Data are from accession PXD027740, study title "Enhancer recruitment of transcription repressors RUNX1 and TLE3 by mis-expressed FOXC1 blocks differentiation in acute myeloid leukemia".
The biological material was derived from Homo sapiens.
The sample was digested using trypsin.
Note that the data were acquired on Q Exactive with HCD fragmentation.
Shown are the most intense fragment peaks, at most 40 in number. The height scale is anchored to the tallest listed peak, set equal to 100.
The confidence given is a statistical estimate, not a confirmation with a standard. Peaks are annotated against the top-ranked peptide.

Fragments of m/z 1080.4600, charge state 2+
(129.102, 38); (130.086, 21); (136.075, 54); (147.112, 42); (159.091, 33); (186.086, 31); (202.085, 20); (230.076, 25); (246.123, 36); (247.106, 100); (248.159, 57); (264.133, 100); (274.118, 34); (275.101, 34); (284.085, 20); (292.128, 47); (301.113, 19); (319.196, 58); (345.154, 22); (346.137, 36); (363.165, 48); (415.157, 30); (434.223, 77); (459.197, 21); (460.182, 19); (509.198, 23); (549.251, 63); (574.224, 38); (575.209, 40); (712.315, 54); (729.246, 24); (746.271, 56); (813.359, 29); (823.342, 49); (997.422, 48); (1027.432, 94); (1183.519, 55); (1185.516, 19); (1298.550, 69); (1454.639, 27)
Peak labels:
m/z 129.102: y(1)-H2O
m/z 130.086: y(1)-NH3
m/z 136.075: Imm-Y
m/z 147.112: y(1)
m/z 159.091: Imm-W
m/z 186.086: internal AN
m/z 230.076: internal ND
m/z 248.159: y(2)
m/z 264.133: a(2)
m/z 274.118: b(2)-H2O
m/z 275.101: b(2)-NH3
m/z 292.128: b(2)
m/z 301.113: internal AND
m/z 319.196: y(3)
m/z 345.154: b(3)-H2O
m/z 346.137: b(3)-NH3
m/z 363.165: b(3)
m/z 415.157: internal ANDN
m/z 434.223: y(4)
m/z 459.197: b(4)-H2O
m/z 460.182: b(4)-NH3
m/z 549.251: y(5)
m/z 574.224: b(5)-H2O
m/z 575.209: b(5)-NH3
m/z 712.315: y(6)
m/z 746.271: b(7)-NH3
m/z 823.342: y(7)-H2O
m/z 1027.432: y(8)
m/z 1183.519: y(10)
m/z 1298.550: y(11)
m/z 1454.639: y(13)
Best hit: QYANDNGVDGVWT(fo)YDDATK [50%]
Precursor neutral mass: 2158.905 Da